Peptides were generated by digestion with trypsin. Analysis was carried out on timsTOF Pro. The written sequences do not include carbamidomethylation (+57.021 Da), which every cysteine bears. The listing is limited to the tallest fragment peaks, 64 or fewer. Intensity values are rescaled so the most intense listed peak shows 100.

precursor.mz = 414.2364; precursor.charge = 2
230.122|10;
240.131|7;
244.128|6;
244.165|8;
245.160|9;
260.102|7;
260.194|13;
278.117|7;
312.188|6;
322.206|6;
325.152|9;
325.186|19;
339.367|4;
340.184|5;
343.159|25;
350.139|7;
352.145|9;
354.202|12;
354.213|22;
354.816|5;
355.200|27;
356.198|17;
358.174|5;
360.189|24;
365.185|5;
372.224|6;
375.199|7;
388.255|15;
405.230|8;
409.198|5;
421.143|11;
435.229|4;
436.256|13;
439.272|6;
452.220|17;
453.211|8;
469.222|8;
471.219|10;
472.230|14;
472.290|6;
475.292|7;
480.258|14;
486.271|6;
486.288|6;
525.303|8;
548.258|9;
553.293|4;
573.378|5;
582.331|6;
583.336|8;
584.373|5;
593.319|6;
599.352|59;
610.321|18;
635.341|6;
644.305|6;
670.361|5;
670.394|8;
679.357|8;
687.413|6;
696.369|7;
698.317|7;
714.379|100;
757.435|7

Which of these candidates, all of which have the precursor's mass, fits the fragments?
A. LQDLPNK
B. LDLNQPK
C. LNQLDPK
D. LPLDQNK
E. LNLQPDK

B (LDLNQPK).

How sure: 99%
Marked peaks: y2 (244.165) | y3 (372.224) | y4 (486.271) | y5 (599.352) | y6 (714.379) | y3-H2O (354.213) | y3-NH3 (355.200) | y5-NH3 (582.331) | y6-H2O (696.369) | precursor-H2O++ (405.230) | internal DLN (343.159) | internal DLNQ (471.219)